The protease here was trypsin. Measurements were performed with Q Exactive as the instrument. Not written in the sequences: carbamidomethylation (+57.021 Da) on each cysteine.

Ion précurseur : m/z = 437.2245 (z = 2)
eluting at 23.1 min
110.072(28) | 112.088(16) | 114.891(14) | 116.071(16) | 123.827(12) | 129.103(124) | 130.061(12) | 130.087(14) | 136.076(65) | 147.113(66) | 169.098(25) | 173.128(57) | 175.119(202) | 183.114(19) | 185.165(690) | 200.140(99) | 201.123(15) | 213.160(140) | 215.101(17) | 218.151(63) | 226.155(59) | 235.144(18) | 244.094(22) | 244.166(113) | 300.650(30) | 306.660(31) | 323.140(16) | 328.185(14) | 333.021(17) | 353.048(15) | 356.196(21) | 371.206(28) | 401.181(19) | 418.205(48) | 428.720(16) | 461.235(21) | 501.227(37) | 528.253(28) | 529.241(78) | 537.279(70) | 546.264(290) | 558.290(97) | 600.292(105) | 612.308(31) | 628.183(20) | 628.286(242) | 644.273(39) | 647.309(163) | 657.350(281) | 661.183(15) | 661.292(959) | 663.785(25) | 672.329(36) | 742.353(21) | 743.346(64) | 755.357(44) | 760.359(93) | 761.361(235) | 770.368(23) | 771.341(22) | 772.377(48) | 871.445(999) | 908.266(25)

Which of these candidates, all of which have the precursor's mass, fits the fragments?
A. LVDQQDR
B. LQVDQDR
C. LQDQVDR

Candidate A: LVDQQDR. Matches (b and y ions) = 7 for A, 3 for B and 2 for C.

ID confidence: very strong
Fragment matches: Imm-R-NH3 = 112.09 | y1 = 175.12 | a2 = 185.17 | b2 = 213.16 | VD internal = 215.10 | DQ internal = 244.09 | b3 = 328.19 | y3-NH3 = 401.18 | y3 = 418.21 | y4-H2O = 528.25 | y4-NH3 = 529.24 | y4 = 546.26 | y5 = 661.29 | y6-H2O = 742.35 | y6 = 760.36